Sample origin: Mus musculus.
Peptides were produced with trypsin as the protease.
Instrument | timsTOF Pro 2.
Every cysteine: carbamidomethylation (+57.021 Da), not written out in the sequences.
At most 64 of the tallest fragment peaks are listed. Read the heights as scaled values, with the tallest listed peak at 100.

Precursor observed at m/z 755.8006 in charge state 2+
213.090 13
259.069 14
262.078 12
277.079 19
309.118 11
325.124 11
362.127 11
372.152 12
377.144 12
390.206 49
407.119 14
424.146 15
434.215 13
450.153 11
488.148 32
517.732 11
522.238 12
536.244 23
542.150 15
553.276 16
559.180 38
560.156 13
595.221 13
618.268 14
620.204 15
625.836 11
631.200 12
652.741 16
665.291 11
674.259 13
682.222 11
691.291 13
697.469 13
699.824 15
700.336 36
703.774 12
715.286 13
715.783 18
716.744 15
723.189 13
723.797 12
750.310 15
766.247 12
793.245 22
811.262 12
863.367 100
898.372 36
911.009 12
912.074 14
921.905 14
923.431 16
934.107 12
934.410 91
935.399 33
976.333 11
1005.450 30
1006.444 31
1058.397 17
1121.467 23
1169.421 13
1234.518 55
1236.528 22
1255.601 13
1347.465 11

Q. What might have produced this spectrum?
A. EM[+15.9949]NDAAM[+31.9898]FYTNR, probability 90%

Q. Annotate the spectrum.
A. [(390.206, "y3"), (553.276, "y4"), (700.336, "y5"), (863.367, "y6"), (934.410, "y7"), (1005.450, "y8"), (1234.518, "y10"), (691.291, "y11²⁺"), (811.262, "b7"), (536.244, "y4-NH3"), (213.090, "b2-CH4SO"), (488.148, "b4-H2O"), (559.180, "b5-H2O"), (560.156, "b5-NH3"), (631.200, "b6-NH3"), (793.245, "b7-H2O"), (372.152, "NDAA internal")]

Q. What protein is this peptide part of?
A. Adenylyl cyclase-associated protein 1 (Cap1, P40124), residues 155 to 166.

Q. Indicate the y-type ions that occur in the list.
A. y3, y4, y5, y6, y7, y8, y10 and y11.

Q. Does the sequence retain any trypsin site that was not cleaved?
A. None.